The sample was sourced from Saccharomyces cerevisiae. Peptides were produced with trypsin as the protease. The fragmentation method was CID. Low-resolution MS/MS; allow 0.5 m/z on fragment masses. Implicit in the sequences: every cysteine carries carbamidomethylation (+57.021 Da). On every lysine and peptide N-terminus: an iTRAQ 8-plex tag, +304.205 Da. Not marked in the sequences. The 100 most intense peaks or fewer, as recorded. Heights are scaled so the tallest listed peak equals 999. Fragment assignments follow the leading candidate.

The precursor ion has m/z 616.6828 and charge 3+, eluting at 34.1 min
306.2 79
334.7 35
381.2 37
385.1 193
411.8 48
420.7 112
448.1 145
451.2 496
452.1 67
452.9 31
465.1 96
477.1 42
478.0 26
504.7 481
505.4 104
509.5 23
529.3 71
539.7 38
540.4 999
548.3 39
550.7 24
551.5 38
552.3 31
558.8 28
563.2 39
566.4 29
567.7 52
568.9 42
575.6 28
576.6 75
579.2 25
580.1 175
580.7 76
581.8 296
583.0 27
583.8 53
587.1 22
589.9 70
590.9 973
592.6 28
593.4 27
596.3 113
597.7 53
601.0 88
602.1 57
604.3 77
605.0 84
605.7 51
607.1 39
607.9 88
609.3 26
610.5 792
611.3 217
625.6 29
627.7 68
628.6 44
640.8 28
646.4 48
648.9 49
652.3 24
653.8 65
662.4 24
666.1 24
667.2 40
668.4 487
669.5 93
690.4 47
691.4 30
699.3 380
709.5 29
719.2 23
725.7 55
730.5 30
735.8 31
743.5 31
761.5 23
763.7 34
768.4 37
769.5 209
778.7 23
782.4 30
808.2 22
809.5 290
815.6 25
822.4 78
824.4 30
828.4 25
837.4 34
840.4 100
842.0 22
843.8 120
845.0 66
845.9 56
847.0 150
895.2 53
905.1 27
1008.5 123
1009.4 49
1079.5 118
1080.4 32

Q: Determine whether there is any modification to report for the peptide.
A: None.

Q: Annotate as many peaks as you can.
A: 540.4 = b6++, 590.9 = b7++, 610.5 = b8-H2O++, 451.2 = y1, 668.4 = y3, 504.7 = b5++, 699.3 = b9++, 581.8 = b7-H2O++, 611.3 = y2, 769.5 = y4, 385.1 = y4++, 1008.5 = b5, 1079.5 = b6, 420.7 = y5++, 840.4 = y5, 669.5 = y3 isotope, 452.1 = y1 isotope, 1009.4 = b5 isotope, 1080.4 = b6 isotope, 782.4 = b3

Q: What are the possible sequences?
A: WYQLIATGCK, 99%

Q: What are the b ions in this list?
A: b3, b5, b6, b7 and b9.

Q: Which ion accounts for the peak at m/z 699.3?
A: The ion b9++ accounts for m/z 699.3: the first 9 residues (WYQLIATGC), charge 2+.

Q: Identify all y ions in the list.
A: y1, y2, y3, y4 and y5.